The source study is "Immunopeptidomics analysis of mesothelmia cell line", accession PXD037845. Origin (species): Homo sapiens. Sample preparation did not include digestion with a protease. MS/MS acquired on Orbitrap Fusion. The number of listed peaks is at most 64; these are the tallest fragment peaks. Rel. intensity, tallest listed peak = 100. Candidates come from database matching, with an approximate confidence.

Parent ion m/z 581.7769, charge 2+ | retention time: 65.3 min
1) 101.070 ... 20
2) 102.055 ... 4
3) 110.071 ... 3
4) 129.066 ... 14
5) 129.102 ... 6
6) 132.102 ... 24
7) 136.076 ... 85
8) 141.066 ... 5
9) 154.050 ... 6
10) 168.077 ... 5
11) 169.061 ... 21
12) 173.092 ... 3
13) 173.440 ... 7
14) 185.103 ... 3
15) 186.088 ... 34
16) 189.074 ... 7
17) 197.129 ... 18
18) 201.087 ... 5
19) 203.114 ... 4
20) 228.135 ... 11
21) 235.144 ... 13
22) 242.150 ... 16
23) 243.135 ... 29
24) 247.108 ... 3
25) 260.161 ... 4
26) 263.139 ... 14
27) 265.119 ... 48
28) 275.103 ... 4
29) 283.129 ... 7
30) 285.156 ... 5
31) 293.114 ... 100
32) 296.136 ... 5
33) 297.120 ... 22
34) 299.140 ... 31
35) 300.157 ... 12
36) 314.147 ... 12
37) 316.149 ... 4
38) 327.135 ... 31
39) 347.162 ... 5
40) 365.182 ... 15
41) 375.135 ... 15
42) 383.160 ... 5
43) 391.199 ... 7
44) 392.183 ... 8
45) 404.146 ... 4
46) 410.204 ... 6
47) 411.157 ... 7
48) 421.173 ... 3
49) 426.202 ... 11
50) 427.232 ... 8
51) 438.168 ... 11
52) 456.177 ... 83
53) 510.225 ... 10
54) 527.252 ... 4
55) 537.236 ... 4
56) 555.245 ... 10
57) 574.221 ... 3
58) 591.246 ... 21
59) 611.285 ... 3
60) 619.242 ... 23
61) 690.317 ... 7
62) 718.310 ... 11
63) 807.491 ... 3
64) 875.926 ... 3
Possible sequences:
1. YEYYVQGQI, confident, 99%
Chemical formula: C55H75N11O17 | Theoretical neutral mass: 1161.5342 Da | Precursor error: +4.3 ppm | Explained intensity: 74% | Bond coverage: 6 of 8 | Source protein: Nuclear pore complex protein Nup133 (NUP133, Q8WUM0) | Protein positions: 1148-1156 | Neutral mass: 1161.539 Da | Order not shown by the fragments: Y1-E2, Q6-G7
Peak annotations: {"101.070": "immonium Q", "102.055": "immonium E", "132.102": "y(1)", "136.076": "immonium Y", "186.088": "internal QG", "228.135": "internal VQ", "235.144": "internal YV-CO", "242.150": "y(2)-H2O", "243.135": "y(2)-NH3", "260.161": "y(2)", "263.139": "internal YV", "265.119": "a(2)", "275.103": "b(2)-H2O", "285.156": "internal VQG", "293.114": "b(2)", "299.140": "internal YY-CO", "300.157": "y(3)-NH3", "314.147": "internal QGQ", "327.135": "internal YY", "391.199": "internal YVQ", "426.202": "internal YYV", "427.232": "y(4)-H2O", "438.168": "b(3)-H2O", "456.177": "b(3)", "555.245": "internal EYYV", "591.246": "a(4)", "619.242": "b(4)", "690.317": "a(5)", "718.310": "b(5)"}